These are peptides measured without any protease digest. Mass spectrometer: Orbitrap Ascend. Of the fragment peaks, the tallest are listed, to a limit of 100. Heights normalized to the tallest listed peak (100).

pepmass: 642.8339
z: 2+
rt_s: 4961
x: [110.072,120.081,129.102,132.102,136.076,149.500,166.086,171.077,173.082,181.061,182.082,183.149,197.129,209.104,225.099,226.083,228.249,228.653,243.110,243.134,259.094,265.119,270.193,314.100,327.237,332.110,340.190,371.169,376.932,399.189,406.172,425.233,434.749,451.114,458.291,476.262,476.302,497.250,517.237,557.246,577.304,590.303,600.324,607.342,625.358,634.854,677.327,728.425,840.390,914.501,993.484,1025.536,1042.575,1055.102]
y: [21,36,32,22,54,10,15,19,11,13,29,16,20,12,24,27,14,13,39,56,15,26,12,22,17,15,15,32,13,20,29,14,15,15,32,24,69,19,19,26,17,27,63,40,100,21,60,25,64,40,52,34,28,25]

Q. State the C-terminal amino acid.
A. L/I (leucine or isoleucine).

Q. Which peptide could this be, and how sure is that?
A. NQQWKPIEEL (99%)

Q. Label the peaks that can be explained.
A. 132.10 = y1; 600.32 = y5; 728.43 = y6; 914.50 = y7; 243.11 = b2; 371.17 = b3; 557.25 = b4; 243.13 = y2-H2O; 1025.54 = y8-NH3; 577.30 = y9-NH3++; 225.10 = b2-H2O; 226.08 = b2-NH3; 340.19 = int(PIE)
Probably mixed in: ESDLYSLAHSY, 2+, precursor 642.79. Ions: 182.08 = y1; 332.11 = b3; 406.17 = y3; 677.33 = y6; 840.39 = y7